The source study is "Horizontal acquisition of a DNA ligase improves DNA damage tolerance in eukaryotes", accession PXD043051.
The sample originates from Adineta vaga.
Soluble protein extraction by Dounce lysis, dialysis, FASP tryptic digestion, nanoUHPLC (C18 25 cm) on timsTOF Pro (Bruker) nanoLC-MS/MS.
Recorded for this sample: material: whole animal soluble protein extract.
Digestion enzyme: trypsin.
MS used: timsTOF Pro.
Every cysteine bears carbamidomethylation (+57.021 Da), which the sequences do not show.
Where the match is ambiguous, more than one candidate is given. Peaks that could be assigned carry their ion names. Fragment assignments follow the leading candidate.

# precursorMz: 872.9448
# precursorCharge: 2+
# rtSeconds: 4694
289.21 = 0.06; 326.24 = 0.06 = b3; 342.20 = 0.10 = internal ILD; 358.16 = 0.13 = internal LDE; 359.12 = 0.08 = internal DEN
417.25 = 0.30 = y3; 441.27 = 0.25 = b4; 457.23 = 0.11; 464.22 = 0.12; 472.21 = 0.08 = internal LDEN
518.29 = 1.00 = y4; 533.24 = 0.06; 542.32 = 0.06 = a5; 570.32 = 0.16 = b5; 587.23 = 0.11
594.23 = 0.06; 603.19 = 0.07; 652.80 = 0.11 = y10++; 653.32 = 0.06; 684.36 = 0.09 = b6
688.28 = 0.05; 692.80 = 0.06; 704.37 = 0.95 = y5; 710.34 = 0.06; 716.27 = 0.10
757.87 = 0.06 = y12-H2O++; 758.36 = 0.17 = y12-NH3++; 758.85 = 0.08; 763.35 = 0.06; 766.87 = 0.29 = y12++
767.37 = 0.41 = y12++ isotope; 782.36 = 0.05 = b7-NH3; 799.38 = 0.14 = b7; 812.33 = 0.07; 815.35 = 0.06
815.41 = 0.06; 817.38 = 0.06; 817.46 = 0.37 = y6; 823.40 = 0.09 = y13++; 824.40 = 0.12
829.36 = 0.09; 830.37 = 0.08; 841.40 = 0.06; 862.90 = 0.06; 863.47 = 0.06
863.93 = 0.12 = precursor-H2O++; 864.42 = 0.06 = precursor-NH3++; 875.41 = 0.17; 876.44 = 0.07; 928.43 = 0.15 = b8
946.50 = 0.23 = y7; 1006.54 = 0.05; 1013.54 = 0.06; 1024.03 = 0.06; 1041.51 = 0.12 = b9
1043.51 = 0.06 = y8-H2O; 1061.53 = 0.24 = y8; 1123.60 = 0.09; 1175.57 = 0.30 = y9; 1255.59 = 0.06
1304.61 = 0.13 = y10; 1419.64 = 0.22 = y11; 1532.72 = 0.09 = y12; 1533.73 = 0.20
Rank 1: VILDENDELWTELR
Estimated confidence: toss-up
Other candidates: VLLDENDELWTELR (toss-up)
Precursor neutral mass: 1743.875 Da